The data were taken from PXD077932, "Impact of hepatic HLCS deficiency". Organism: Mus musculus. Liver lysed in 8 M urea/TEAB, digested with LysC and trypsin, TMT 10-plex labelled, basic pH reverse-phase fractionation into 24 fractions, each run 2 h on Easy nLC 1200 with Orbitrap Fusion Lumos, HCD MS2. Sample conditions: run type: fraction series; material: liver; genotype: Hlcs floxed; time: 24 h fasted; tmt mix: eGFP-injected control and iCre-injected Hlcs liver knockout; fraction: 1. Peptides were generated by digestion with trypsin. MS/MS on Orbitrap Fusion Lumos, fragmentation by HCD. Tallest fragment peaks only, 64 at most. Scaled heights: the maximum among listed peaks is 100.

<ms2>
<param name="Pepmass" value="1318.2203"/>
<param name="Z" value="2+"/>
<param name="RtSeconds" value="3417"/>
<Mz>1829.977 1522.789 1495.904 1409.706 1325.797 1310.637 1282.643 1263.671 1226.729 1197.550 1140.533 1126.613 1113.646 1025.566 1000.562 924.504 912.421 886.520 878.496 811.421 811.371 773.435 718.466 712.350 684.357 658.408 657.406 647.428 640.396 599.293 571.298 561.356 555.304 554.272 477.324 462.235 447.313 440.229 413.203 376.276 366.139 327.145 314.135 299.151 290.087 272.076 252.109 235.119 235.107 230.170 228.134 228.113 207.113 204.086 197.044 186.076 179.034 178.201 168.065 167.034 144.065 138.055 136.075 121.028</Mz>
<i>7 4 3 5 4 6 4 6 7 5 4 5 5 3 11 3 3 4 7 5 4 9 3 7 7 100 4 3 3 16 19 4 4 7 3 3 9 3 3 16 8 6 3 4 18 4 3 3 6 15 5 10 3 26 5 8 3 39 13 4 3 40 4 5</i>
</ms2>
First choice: YALNHPDTVEGLVLINIDPNAK[+229.1629]
Probability: 0.99
Monoisotopic mass: 2634.4220 Da
Bonds covered: 17 of 21
Measured neutral mass: 2634.426 Da
Stretches of unproven order: Y1-A2, L3-N4, P6-D7, V9-E10
Peak identities: y1 376.276 | y2 447.313 | y3 561.356 | y4 658.408 | y5 773.435 | y6 886.520 | y7 1000.562 | y8 1113.646 | y9 1226.729 | y10 1325.797 | y12 1495.904 | b2 235.107 | b4 462.235 | b5 599.293 | b7 811.371 | b8 912.421 | b10 1140.533 | b11 1197.550 | b12 1310.637 | b13 1409.706 | b14 1522.789 | y4-H2O 640.396 | a2 207.113 | a5 571.298 | a12 1282.643 | LN internal 228.134 | HP internal 235.119 | NH internal 252.109 | PDT internal 314.135 | PDTV internal 413.203 | imm Y 136.075 | cleaved tag 230.170